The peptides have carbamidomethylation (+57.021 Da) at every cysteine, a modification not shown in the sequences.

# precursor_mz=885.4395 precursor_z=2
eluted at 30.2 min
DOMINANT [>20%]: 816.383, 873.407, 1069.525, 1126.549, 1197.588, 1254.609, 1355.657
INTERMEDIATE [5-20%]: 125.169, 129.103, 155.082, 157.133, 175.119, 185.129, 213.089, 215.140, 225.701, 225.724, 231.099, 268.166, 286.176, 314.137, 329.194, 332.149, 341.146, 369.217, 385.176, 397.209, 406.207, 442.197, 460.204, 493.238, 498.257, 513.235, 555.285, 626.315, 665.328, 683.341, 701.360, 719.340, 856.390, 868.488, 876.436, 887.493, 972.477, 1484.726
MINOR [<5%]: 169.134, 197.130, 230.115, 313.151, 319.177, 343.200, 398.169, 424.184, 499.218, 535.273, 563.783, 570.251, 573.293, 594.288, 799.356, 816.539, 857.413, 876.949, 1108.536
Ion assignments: 175.119 y1 +R; 319.177 y3 +GS; 406.207 y4 +S; 493.238 y5 +S; 719.340 y7 +PE; 816.383 y8 +P; 873.407 y9 +G; 972.477 y10 +V; 1069.525 y11 +P; 535.273 y11++; 1126.549 y12 +G; 563.783 y12++; 1197.588 y13 +A; 1254.609 y14 +G; 1355.657 y15 +T; 1484.726 y16 +E; 185.129 b2 +AL; 286.176 b3 +T; 573.293 b6 +ETG; 701.360 b8 +AG; 799.356 y8-NH3; 856.390 y9-NH3; 1108.536 y12-H2O; 268.166 b3-H2O; 397.209 b4-H2O; 498.257 b5-H2O; 555.285 b6-H2O; 626.315 b7-H2O; 683.341 b8-H2O; 157.133 a2; 876.436 p-H2O++; 155.082 internal GP; 169.134 internal PV-CO; 197.130 internal PV; 213.089 internal TE-H2O; 215.140 internal LT; 230.115 internal TGA; 231.099 internal TE; 314.137 internal PES; 332.149 internal TET
Proposed sequence: ALTETGAGPVGPPESSGSR
Confidence: 99%
Modifications: none
Elemental formula: C73H120N22O29
Calculated mass: 1768.8592 Da
Cleavages seen: 15 of 18
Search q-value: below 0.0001

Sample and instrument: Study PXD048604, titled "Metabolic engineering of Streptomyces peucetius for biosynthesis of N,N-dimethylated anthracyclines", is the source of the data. The material is from Streptomyces peucetius subsp. caesius. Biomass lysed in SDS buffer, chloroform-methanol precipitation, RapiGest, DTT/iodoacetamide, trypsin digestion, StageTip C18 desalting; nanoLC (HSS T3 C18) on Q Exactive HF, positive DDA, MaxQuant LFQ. The digesting enzyme was trypsin. Mass spectrometer: Q Exactive HF. Fragmentation method: HCD.